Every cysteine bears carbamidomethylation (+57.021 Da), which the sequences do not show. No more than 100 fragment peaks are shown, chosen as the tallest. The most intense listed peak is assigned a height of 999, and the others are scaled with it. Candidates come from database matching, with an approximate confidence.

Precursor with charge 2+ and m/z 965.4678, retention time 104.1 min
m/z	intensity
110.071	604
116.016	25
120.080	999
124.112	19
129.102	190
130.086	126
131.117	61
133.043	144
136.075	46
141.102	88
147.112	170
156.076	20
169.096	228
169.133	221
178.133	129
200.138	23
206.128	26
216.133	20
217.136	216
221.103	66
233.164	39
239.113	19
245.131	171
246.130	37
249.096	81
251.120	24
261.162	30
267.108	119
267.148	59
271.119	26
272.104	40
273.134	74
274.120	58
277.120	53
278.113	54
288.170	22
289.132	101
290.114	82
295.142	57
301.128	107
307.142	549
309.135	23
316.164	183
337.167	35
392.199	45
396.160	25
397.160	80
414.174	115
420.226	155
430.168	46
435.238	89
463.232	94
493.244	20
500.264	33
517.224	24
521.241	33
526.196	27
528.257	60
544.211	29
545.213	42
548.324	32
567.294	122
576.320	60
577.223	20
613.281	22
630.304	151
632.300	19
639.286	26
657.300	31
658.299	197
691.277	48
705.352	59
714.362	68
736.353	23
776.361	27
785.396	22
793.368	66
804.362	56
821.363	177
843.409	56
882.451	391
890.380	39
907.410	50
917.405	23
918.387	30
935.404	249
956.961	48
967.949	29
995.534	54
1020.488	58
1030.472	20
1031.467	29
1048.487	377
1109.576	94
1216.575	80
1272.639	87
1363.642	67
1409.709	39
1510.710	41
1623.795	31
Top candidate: LMFEHYNIPAFFLCK (99%)
Modifications: only the fixed ones; Mass error: -5.5 ppm; Share of listed intensity explained: 83%; Cleavages seen: 13 of 14; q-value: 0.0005; Source protein: Actin-like protein 6A (ACTL6A, O96019); Neutral mass: 1928.921 Da; Peptide ends: one end was not made by the enzyme; Order not shown by the fragments: L1-M2
Interpreted peaks:
110.071 imm. H
120.080 imm. F
129.102 y1-H2O
130.086 y1-NH3
133.043 imm. C(cam)
136.075 imm. Y
141.102 internal-PA-CO
147.112 y1
169.096 internal-PA
217.136 a2
239.113 internal-EH-CO
245.131 b2
249.096 internal-EH-H2O
267.108 internal-EH
267.148 internal-FF-CO
273.134 internal-HY-CO
274.120 internal-LC
277.120 internal-FE
278.113 internal-YN
289.132 y2-H2O
290.114 y2-NH3
295.142 internal-FF
301.128 internal-HY
307.142 y2
316.164 internal-PAF
392.199 b3
414.174 internal-FEH
420.226 y3
430.168 internal-EHY
463.232 internal-PAFF
493.244 a4
521.241 b4
528.257 internal-HYNI
544.211 internal-EHYN
545.213 internal-MFEH
567.294 y4
630.304 a5
658.299 b5
705.352 y11^2
714.362 y5
785.396 y6
793.368 a6
821.363 b6
843.409 y13^2
882.451 y7
907.410 a7
935.404 b7
956.961 p-NH3^2
995.534 y8
1020.488 a8
1030.472 b8-H2O
1031.467 b8-NH3
1048.487 b8
1109.576 y9
1216.575 b10
1272.639 y10
1363.642 b11
1409.709 y11
1510.710 b12
1623.795 b13

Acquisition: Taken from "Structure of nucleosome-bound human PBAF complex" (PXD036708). The specimen is from Homo sapiens. Recorded for this sample: strain: Expi293F; material: purified recombinant PBAF complex bound to acetylated nucleosome; treatment: DSS cross-linking with ADP-BeF3. Cleavage enzyme: trypsin. Fragmentation by HCD; spectra measured on Q Exactive.